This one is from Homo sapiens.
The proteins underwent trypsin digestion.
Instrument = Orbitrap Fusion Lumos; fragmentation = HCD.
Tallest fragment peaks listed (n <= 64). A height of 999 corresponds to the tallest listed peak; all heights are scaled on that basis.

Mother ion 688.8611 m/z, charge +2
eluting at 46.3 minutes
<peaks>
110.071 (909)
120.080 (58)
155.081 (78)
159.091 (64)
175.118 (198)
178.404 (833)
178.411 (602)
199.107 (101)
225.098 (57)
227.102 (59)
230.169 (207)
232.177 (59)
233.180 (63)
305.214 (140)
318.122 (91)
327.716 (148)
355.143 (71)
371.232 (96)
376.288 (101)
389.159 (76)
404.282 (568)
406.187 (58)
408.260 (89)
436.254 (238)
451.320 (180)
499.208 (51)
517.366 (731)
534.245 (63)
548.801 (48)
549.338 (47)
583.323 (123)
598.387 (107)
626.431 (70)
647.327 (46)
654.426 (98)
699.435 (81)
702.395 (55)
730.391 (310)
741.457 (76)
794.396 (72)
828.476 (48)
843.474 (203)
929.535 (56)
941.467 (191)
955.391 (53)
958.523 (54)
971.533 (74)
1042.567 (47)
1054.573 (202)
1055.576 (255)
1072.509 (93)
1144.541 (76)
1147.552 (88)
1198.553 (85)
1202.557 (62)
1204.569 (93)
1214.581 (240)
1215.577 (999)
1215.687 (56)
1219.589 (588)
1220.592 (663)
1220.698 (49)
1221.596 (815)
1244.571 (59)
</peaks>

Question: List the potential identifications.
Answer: [TMTpro]-MFFIQAC[Carbamidomethyl]R
Probability: 99%

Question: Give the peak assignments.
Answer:
- 120.08: imm. F
- 175.12: y1
- 305.21: whole tag
- 318.12: y2-17
- 389.16: y3-17
- 406.19: y3
- 408.26: a1
- 436.25: b1
- 534.25: y4
- 583.32: b2
- 647.33: y5
- 702.40: a3
- 730.39: b3
- 794.40: y6
- 843.47: b4
- 941.47: y7
- 971.53: b5
- 1042.57: b6

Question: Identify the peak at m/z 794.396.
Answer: The peak at m/z 794.396 comes from y6, that is, the last 6 residues (FIQACR), charge 1+.

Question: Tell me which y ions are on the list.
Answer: y1, y3, y4, y5, y6 and y7.